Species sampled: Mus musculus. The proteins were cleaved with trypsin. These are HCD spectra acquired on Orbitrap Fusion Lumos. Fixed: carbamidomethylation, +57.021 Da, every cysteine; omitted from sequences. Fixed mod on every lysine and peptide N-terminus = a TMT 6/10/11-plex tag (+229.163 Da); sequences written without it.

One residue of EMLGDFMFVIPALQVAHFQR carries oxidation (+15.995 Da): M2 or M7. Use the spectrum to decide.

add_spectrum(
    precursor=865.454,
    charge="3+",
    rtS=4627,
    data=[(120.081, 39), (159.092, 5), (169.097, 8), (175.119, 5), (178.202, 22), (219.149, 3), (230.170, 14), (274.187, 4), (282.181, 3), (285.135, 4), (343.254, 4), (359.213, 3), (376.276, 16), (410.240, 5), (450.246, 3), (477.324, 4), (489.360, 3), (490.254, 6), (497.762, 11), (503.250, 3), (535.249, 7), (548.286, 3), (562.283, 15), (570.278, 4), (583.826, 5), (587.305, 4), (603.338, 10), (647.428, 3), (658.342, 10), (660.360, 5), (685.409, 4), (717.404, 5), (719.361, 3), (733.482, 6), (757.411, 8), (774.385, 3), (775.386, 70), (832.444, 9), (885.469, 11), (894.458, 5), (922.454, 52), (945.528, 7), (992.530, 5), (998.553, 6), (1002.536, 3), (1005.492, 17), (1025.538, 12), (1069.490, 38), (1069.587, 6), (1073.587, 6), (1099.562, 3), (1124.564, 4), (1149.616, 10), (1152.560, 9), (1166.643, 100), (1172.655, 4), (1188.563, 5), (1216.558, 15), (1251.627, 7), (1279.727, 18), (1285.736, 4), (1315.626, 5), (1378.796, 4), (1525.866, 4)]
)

Modification at M7 explains b3 at 603.338, b5 at 775.386 and b6 at 922.454; modification at M2 does not. The peptide is EMLGDFM[Oxidation]FVIPALQVAHFQR, with the modification on M7.

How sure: high
Fragment matches: {"120.081": "immonium F", "169.097": "PA internal", "175.119": "y1", "230.170": "whole tag", "282.181": "IPA internal", "285.135": "HF internal", "359.213": "b1", "410.240": "PALQ internal", "450.246": "y3", "490.254": "b2", "570.278": "y4-NH3", "583.826": "y10^2", "587.305": "y4", "603.338": "b3", "658.342": "y5", "660.360": "b4", "757.411": "y6", "775.386": "b5", "885.469": "y7", "894.458": "a6", "922.454": "b6", "998.553": "y8", "1005.492": "b7-CH4SO", "1069.490": "b7", "1069.587": "y9", "1149.616": "y10-NH3", "1152.560": "b8-CH4SO", "1166.643": "y10", "1188.563": "a8", "1216.558": "b8", "1251.627": "b9-CH4SO", "1279.727": "y11", "1315.626": "b9", "1378.796": "y12", "1525.866": "y13"}